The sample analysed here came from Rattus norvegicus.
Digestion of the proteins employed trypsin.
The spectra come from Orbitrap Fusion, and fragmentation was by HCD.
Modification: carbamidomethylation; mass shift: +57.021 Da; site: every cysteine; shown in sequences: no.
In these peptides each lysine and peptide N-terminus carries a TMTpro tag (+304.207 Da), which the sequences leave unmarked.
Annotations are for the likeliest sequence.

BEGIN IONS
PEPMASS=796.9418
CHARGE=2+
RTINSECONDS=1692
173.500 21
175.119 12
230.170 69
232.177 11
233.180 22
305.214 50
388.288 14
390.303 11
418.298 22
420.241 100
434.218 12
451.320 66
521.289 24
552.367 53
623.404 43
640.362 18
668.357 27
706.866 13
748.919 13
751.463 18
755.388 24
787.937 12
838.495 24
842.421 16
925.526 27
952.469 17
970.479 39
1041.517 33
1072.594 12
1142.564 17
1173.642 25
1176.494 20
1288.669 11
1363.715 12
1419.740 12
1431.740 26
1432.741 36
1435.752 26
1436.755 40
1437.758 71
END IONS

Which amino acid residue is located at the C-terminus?
The residue is lysine (K).

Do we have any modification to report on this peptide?
No, there is none to report.

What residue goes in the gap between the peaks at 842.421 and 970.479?
Difference 128.058, in line with glutamine (Q) (residue mass 128.059).

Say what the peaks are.
451.32 y1; 552.37 y2; 623.40 y3; 751.46 y4; 838.50 y5; 925.53 y6; 1072.59 y7; 1173.64 y8; 420.24 b1; 521.29 b2; 668.36 b3; 755.39 b4; 842.42 b5; 970.48 b6; 1041.52 b7; 1142.56 b8; 952.47 b6-H2O; 640.36 a3; 787.94 prec-H2O++; 305.21 intact tag

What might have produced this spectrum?
1) DTFSSQATK 0.99

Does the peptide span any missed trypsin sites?
The peptide contains none.

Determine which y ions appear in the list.
y1, y2, y3, y4, y5, y6, y7 and y8.

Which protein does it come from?
WD repeat-containing protein 91 (Wdr91, B2RYI0), residues 292 to 300 (other genes whose proteins hold it: 1).

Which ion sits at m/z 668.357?
Assignment for m/z 668.357: b3, i.e. the first 3 residues (DTF), charge 1+.